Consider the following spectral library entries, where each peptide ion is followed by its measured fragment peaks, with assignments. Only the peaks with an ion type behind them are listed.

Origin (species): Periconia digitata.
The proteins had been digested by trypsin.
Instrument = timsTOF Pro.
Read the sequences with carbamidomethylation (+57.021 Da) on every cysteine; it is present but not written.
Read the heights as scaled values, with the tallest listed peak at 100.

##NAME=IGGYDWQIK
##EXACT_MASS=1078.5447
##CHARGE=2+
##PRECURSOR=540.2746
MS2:
966.460=100 = y8
909.439=34 = y7
689.355=19 = y5
1079.546=13 = parent
820.359=9 = b7
574.333=8 = y4
852.421=7 = y6
692.300=4 = b6
371.229=1 = y3-NH3
475.216=1 = y8-NH3 2+
393.135=1 = int GGYD
P(correct): 0.99

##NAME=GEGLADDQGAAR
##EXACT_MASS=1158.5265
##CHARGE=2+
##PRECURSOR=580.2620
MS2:
803.359=100 = y8
732.322=43 = y7
973.468=38 = y10
617.302=14 = y6
374.214=11 = y4
543.238=7 = b6
916.433=6 = y9
244.092=4 = b3
640.251=3 = b7-H2O
786.323=2 = b8
955.469=2 = y10-H2O
P(correct): 0.99

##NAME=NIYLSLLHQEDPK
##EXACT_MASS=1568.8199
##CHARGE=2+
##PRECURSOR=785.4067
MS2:
1569.813=100 = parent
1326.661=7 = b11
1066.550=5 = y9
753.348=4 = y6
866.425=3 = y7
1179.626=3 = y10
244.160=3 = y2
391.193=2 = b3
671.842=2 = y11 2+
954.531=2 = b8
979.512=1 = y8
776.906=1 = parent-NH3 2+
P(correct): 0.99

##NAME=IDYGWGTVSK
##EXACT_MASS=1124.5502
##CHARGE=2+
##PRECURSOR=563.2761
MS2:
897.440=100 = y8
1012.468=95 = y9
734.377=87 = y7
677.355=46 = y6
491.275=28 = y5
1125.549=25 = parent
449.206=7 = b4
879.427=6 = y8-H2O
994.467=5 = y9-H2O
229.115=3 = b2
434.257=2 = y4
464.186=2 = int YGWG
717.356=2 = y7-NH3
P(correct): 0.99

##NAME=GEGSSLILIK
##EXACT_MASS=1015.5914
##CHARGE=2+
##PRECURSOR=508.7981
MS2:
830.529=100 = y8
686.477=23 = y6
773.506=16 = y7
599.441=12 = y5
812.519=9 = y8-H2O
486.362=6 = y4
373.274=5 = y3
626.304=3 = b7-H2O
941.562=2 = y9-H2O
739.398=2 = b8-H2O
644.324=2 = b7
513.233=1 = b6-H2O
260.190=1 = y2
755.488=1 = y7-H2O
616.321=1 = a7
531.235=1 = b6
P(correct): 0.99

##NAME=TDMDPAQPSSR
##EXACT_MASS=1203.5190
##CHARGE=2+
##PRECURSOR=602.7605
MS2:
742.378=100 = y7
857.408=35 = y8
446.232=29 = y4
759.292=25 = b7
463.145=23 = b4
988.449=15 = y9
429.203=7 = y8 2+
645.328=6 = y6
574.289=4 = y5
371.691=4 = y7 2+
741.292=3 = b7-H2O
412.178=3 = int DPAQ
362.098=3 = int DMD
445.136=2 = b4-H2O
428.223=2 = y4-H2O
560.200=2 = b5
217.077=2 = b2
297.156=2 = int PAQ
494.734=2 = y9 2+
363.180=1 = y7-NH3 2+
731.295=1 = a7
628.296=1 = y6-NH3
856.334=1 = b8
330.103=1 = b3-H2O
725.358=1 = y7-NH3
P(correct): 0.99